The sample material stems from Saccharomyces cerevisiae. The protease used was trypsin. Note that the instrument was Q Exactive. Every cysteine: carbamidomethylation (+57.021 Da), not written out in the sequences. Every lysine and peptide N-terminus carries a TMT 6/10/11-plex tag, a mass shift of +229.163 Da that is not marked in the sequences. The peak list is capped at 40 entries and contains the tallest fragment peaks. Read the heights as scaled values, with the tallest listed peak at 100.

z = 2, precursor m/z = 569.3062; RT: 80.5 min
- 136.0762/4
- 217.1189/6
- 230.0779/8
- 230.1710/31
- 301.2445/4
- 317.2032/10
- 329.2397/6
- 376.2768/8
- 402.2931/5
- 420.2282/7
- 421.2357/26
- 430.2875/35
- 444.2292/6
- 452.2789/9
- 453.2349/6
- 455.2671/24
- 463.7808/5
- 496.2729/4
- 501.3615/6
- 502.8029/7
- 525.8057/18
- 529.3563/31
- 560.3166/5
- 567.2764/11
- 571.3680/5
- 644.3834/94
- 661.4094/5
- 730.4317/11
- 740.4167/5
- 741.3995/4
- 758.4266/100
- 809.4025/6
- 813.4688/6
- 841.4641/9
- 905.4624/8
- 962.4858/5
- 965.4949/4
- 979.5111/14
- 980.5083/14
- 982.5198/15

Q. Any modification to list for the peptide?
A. Yes, as follows: oxidation on M6.

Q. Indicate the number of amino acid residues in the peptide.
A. The peptide has 8 residues.

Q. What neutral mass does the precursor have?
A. Applying (m/z − 1.00728) × 2 yields 1136.598 Da.

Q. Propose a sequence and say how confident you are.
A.
- SLVDNM[+15.9949]IT - very high, 99%

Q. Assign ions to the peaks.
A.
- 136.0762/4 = n/a
- 217.1189/6 = n/a
- 230.0779/8 = internal DN
- 230.1710/31 = intact tag
- 301.2445/4 = n/a
- 317.2032/10 = b1
- 329.2397/6 = n/a
- 376.2768/8 = n/a
- 402.2931/5 = a2
- 420.2282/7 = n/a
- 421.2357/26 = n/a
- 430.2875/35 = b2
- 444.2292/6 = n/a
- 452.2789/9 = n/a
- 453.2349/6 = n/a
- 455.2671/24 = n/a
- 463.7808/5 = n/a
- 496.2729/4 = n/a
- 501.3615/6 = a3
- 502.8029/7 = n/a
- 525.8057/18 = n/a
- 529.3563/31 = b3
- 560.3166/5 = n/a
- 567.2764/11 = n/a
- 571.3680/5 = n/a
- 644.3834/94 = b4
- 661.4094/5 = n/a
- 730.4317/11 = a5
- 740.4167/5 = b5-H2O
- 741.3995/4 = b5-NH3
- 758.4266/100 = b5
- 809.4025/6 = n/a
- 813.4688/6 = n/a
- 841.4641/9 = b6-CH4SO
- 905.4624/8 = b6
- 962.4858/5 = n/a
- 965.4949/4 = n/a
- 979.5111/14 = n/a
- 980.5083/14 = n/a
- 982.5198/15 = n/a

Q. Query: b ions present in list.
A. b1, b2, b3, b4, b5 and b6.

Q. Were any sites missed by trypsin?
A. Zero missed sites.